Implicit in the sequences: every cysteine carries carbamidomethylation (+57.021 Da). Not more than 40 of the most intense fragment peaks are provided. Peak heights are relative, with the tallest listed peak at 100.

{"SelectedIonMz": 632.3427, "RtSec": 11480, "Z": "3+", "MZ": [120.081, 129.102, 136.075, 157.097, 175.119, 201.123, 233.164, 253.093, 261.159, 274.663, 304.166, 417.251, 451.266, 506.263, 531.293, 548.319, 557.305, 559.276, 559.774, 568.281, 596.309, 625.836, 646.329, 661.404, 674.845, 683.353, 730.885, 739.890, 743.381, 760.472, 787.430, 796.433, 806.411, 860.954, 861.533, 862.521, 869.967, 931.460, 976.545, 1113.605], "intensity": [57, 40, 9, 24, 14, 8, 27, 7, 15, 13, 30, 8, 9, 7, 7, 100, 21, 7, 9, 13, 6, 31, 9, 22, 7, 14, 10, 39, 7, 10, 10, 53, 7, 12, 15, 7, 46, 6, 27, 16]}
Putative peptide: [Carbamyl]-LFILDHHDSLLPYLR
Conf.: high
PTMs: carbamylation on the N-terminus; Chemical formula: C89H135N23O23; Matched intensity: 86%; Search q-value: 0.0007; Order not fixed by the main ion series: D8-L10, Y13-L14
What each peak is:
120.081: imm F
129.102: a1
136.075: imm Y
157.097: b1
175.119: y1
201.123: int SL
233.164: int FI-CO
253.093: int DH
261.159: int FI
274.663: y4++
304.166: b2
417.251: b3
451.266: y3
531.293: y4-NH3
548.319: y4
557.305: y9++
625.836: y10++
661.404: y5
683.353: y11++
730.885: y12-H2O++
739.890: y12++
787.430: y13-H2O++
796.433: y13++
860.954: b14++
869.967: y14++
976.545: y8
1113.605: y9

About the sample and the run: Recorded for this sample: organism: human gut microbiota; material: fecal microbes (stool). The protease here was trypsin. Spectra were acquired by HCD fragmentation; the instrument was Orbitrap Fusion.